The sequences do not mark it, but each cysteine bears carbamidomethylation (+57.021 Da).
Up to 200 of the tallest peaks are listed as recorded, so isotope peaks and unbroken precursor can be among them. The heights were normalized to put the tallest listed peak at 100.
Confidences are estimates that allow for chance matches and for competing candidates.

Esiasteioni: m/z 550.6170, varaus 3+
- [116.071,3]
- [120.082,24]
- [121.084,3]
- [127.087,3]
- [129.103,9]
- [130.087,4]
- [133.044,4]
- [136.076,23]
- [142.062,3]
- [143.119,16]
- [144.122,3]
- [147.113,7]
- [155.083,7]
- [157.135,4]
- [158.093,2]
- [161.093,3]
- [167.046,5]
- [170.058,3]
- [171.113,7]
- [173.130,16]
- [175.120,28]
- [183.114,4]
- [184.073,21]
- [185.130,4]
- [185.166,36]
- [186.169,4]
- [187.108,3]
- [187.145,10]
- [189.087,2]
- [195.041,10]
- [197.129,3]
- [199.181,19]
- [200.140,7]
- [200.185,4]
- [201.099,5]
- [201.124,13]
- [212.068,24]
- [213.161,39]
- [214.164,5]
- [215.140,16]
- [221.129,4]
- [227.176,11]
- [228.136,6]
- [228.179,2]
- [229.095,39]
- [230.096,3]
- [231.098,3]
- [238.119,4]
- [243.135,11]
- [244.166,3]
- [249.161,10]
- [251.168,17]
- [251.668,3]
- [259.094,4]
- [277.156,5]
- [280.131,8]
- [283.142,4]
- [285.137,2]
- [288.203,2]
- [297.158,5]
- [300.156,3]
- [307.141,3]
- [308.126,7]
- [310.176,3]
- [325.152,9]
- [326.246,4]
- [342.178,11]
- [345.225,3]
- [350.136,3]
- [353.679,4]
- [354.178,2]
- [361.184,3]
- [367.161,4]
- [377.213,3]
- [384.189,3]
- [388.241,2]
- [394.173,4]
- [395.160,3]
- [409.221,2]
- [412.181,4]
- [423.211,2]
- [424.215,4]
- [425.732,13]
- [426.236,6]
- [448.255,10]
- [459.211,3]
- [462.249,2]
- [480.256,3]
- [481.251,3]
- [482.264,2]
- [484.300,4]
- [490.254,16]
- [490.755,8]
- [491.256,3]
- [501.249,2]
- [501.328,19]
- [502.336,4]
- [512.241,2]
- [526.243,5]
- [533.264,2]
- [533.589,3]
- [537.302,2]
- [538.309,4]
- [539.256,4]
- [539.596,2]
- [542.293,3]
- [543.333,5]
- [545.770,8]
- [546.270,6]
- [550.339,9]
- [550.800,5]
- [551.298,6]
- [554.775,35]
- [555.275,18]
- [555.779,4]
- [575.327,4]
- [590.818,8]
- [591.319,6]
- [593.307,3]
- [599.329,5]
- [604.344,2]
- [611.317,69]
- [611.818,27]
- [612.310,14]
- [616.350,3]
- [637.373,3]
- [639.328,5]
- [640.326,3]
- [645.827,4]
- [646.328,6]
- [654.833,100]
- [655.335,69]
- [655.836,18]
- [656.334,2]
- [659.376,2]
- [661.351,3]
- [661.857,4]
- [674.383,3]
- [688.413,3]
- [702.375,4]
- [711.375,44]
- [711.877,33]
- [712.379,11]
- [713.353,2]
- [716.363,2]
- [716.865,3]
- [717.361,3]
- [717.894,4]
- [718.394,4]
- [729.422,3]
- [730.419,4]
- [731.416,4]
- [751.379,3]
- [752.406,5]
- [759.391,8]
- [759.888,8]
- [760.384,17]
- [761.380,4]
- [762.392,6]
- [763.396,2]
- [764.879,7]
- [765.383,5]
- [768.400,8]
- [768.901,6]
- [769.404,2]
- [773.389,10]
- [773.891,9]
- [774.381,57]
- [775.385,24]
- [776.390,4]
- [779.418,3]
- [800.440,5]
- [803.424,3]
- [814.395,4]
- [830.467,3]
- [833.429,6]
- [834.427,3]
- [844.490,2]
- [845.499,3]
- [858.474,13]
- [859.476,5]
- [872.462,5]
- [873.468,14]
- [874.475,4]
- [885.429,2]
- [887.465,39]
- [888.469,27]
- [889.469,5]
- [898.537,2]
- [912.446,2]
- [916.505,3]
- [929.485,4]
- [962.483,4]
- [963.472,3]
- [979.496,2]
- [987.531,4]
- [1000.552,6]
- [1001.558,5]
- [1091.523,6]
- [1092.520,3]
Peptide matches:
- NNLSIEEAYDLGRR [secure]
Modified residues: none | Explained intensity: 52% | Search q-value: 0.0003 | Residues the ladder does not order: G12-R13
Annotated peaks: 136.076 -> immonium Y, 143.119 -> internal-LG-CO, 144.122 -> internal-LG-CO M+1, 158.093 -> y1-NH3, 171.113 -> internal-LG, 173.130 -> internal-LS-CO, 175.120 -> y1, 183.114 -> internal-LS-H2O, 200.140 -> internal-NL-CO, 201.099 -> a2, 201.124 -> internal-LS, 212.068 -> b2-NH3, 215.140 -> internal-IE-CO, 228.136 -> internal-NL, 229.095 -> b2, 230.096 -> b2 M+1, 231.098 -> internal-EE-CO, 243.135 -> internal-IE, 251.168 -> y4++, 251.668 -> y4++ M+1, 259.094 -> internal-EE, 325.152 -> b3-NH3, 342.178 -> b3, 350.136 -> internal-AYD, 388.241 -> y3, 412.181 -> b4-NH3, 425.732 -> y7++, 426.236 -> y7++ M+1, 459.211 -> internal-SIEE, 481.251 -> y8-H2O++, 484.300 -> y4-NH3, 490.254 -> y8++, 490.755 -> y8++ M+1, 491.256 -> y8++ M+2, 501.328 -> y4, 502.336 -> y4 M+1, 542.293 -> b5, 545.770 -> y9-H2O++, 546.270 -> y9-H2O++ M+1, 554.775 -> y9++, 555.275 -> y9++ M+1, 555.779 -> y9++ M+2, 599.329 -> y5-NH3, 611.317 -> y10++, 611.818 -> y10++ M+1, 616.350 -> y5, 645.827 -> y11-H2O++, 646.328 -> y11-H2O++ M+1, 654.833 -> y11++, 655.335 -> y11++ M+1, 655.836 -> y11++ M+2, 656.334 -> y11++ M+3, 702.375 -> y12-H2O++, 711.375 -> y12++, 711.877 -> y12++ M+1, 712.379 -> y12++ M+2, 759.391 -> y13-H2O++, 759.888 -> y13-H2O++ M+1, 762.392 -> y6-NH3, 763.396 -> y6-NH3 M+1, 768.400 -> y13++, 768.901 -> y13++ M+1, 769.404 -> y13++ M+2, 779.418 -> y6, 833.429 -> y7-NH3, 834.427 -> y7-NH3 M+1, 962.483 -> y8-NH3, 979.496 -> y8, 1091.523 -> y9-NH3, 1092.520 -> y9-NH3 M+1

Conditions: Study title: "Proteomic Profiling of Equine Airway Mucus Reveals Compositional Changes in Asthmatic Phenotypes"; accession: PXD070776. The sample originates from Equus caballus. Sample conditions: material: airway mucus from bronchoalveolar lavage fluid; extract: Alcian Blue precipitated mucus pellet, FASP tryptic digest. Digestion: trypsin. The peptide ions were fragmented by HCD; the mass spectrometer was Q Exactive HF.